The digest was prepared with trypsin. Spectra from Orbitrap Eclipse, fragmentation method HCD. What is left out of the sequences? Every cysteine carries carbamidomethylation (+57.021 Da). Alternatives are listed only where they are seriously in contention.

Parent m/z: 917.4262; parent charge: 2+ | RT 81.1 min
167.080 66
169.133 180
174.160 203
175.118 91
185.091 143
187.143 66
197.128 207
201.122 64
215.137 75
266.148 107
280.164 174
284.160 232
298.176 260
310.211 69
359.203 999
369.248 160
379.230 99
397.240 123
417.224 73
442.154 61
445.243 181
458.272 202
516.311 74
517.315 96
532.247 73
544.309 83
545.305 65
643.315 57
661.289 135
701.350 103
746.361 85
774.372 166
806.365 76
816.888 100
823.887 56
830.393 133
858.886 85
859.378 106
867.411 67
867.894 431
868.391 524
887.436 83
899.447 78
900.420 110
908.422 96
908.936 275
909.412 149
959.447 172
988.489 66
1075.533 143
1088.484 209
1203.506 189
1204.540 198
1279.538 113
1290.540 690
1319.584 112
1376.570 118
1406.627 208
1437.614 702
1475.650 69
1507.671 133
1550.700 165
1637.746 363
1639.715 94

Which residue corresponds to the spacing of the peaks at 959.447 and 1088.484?
Difference 129.037, in line with glutamate (E) (residue mass 129.043).

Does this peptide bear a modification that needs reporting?
No, none.

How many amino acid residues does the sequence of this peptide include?
16 residues long.

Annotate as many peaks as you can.
175.12 is y1, 359.20 is y3, 458.27 is y4, 701.35 is y6, 830.39 is y7, 959.45 is y8, 1088.48 is y9, 1203.51 is y10, 1290.54 is y11, 1437.61 is y12, 1550.70 is y13, 1637.75 is y14, 867.89 is y15++, 197.13 is b2, 284.16 is b3, 397.24 is b4, 544.31 is b5, 746.36 is b7, 1376.57 is b12, 1475.65 is b13, 858.89 is y15-H2O++, 859.38 is y15-NH3++, 266.15 is b3-H2O, 379.23 is b4-H2O, 169.13 is a2, 369.25 is a4, 908.42 is precursor-H2O++, 167.08 is internal PS-H2O, 185.09 is internal PS, 201.12 is internal SL, 280.16 is internal PSL-H2O, 298.18 is internal PSL, 445.24 is internal PSLF, 868.39 is y15++ iso1

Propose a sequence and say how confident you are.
{"VPSLFSDEEENEVPSR": 0.99}
Likely also present: LTLTSDESTLIEDGNAR (2+), giving 215.14 is b2, 532.25 is y5, 661.29 is y6, 774.37 is y7, 1075.53 is y10, 1406.63 is y13